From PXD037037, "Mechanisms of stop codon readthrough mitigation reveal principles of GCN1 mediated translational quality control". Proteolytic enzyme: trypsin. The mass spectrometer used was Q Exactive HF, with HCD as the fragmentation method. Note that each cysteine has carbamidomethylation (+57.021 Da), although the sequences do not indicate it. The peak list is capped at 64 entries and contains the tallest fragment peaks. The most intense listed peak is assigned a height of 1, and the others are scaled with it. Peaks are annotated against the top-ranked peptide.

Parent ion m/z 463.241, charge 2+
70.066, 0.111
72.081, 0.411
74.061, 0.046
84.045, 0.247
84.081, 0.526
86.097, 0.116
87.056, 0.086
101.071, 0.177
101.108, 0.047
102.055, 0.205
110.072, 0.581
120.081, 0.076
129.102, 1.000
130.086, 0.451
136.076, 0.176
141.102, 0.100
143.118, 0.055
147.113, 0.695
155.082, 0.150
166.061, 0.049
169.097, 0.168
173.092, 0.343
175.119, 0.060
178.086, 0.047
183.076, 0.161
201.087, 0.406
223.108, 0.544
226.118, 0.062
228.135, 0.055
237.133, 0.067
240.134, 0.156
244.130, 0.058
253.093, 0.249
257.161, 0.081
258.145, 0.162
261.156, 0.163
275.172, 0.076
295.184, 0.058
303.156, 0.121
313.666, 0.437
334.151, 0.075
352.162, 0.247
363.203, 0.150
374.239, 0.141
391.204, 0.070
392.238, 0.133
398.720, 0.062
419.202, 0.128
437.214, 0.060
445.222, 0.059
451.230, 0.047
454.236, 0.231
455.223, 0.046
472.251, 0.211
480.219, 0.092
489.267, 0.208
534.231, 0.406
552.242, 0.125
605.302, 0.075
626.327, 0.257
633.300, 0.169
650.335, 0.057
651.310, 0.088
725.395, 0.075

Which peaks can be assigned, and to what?
m/z 147.113: y1+
m/z 275.172: y2+
m/z 374.239: y3+
m/z 489.267: y4+
m/z 626.327: y5+
m/z 313.666: y5++
m/z 725.395: y6+
m/z 363.203: y6++
m/z 398.720: y7++
m/z 201.087: b2+
m/z 437.214: b4+
m/z 552.242: b5+
m/z 651.310: b6+
m/z 129.102: y1-H2O+
m/z 130.086: y1-NH3+
m/z 257.161: y2-H2O+
m/z 258.145: y2-NH3+
m/z 183.076: b2-H2O+
m/z 419.202: b4-H2O+
m/z 534.231: b5-H2O+
m/z 633.300: b6-H2O+
m/z 102.055: a1+
m/z 173.092: a2+
m/z 454.236: parent-H2O++
m/z 228.135: VQ internal
m/z 237.133: VH internal
m/z 253.093: HD internal
m/z 352.162: VHD internal
m/z 451.230: VHDV internal
m/z 480.219: HDVQ internal
m/z 72.081: imm. V
m/z 84.045: imm. E-H2O
m/z 84.081: imm. K-NH3
m/z 101.071: imm. Q
m/z 101.108: imm. K
m/z 110.072: imm. H

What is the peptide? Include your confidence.
1. EAVHDVQK (near certain)

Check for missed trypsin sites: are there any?
No.

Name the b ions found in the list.
b2, b4, b5 and b6.